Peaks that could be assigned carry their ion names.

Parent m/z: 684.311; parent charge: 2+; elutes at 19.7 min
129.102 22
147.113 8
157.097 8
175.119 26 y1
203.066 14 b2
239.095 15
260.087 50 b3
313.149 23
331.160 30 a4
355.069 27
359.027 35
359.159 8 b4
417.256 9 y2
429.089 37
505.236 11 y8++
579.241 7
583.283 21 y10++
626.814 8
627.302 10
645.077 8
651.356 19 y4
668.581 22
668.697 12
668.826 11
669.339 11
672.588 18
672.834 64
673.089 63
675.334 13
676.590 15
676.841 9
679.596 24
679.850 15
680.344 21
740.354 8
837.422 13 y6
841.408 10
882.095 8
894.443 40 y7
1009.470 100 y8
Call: SDGVDGGESFK(gg)R, probability 99%
Mods: a diglycine remnant of ubiquitin on K11 | Calculated mass: 1366.6113 Da | Intensity explained: 39% | Neutral mass: 1366.607 Da | Order not fixed by the main ion series: S1-D2, G7-E8, S9-F10

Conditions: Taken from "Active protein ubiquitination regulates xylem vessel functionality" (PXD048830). Organism: Arabidopsis thaliana. The sample: material: seedling; treatment: dexamethasone (DEX); dose: 10 uM; time: 6 h; medium: Murashige and Skoog medium; extract: ubiquitin remnant (K-ε-GG) peptide immunoprecipitation. Cleavage enzyme: trypsin. Precursors were fragmented using HCD; instrument: Q Exactive Plus.